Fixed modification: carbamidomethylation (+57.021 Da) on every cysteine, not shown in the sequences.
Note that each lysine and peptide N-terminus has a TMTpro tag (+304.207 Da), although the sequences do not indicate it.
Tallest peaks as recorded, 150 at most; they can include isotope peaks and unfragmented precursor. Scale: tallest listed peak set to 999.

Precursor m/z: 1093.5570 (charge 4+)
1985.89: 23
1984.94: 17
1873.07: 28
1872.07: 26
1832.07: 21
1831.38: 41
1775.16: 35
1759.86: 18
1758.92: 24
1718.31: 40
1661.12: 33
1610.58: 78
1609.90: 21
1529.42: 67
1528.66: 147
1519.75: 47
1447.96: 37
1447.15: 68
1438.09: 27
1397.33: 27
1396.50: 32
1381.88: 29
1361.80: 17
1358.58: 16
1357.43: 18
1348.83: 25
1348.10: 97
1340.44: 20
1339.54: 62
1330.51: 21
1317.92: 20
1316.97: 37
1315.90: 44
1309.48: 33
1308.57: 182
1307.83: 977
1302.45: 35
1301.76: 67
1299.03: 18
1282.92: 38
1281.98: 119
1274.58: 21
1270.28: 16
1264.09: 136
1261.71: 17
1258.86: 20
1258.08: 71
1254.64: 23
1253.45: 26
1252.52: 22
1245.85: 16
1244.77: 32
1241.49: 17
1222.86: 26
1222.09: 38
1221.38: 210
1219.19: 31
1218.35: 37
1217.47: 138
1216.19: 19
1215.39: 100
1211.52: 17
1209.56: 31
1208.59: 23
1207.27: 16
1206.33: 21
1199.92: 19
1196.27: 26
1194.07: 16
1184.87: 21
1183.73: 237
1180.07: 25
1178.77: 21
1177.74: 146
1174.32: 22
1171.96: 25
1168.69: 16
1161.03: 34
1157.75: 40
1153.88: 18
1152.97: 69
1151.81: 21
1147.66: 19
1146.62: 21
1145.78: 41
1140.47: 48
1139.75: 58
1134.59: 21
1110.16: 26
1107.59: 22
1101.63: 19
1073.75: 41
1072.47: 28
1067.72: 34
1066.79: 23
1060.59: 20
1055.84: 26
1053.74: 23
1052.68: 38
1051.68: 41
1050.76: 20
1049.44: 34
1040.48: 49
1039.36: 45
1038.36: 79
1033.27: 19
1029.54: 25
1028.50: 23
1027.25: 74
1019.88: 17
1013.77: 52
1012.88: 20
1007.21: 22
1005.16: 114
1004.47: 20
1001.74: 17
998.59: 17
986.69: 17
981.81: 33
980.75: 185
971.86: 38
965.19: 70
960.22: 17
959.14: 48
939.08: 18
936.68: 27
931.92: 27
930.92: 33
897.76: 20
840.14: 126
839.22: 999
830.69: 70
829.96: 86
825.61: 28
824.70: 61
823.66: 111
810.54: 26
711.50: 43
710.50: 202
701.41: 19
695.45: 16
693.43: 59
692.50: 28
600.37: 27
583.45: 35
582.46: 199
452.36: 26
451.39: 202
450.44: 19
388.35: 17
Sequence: NLYDSMESKPSVDSGTLEDN[+0.9840]TYYTDLLQMK
Conf.: possible
Also possible: none
Fragment assignments:
451.39  y1
452.36  y1 13C
582.46  y2
583.45  y2 13C
692.50  y3-H2O
710.50  y3
711.50  y3 13C
810.54  b4
823.66  y4
824.70  y4 13C
829.96  b9-H2O++
839.22  b9++
936.68  y5
980.75  b12++
1051.68  y6
1110.16  b15++
1157.75  b7
1217.47  b17++
1244.77  b8
1245.85  b8 13C
1281.98  b18++
1307.83  b29+++
1315.90  y8
1316.97  y8 13C
1348.10  y21++
1528.66  b22++

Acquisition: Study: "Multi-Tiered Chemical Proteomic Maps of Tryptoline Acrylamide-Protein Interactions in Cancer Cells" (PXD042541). The analysed material came from Homo sapiens. Conditions of this sample: strain: Ramos; material: cells. Digestion: trypsin. Fragmentation mode: CID. Fragments were measured at unit resolution, so match them within 0.5 m/z.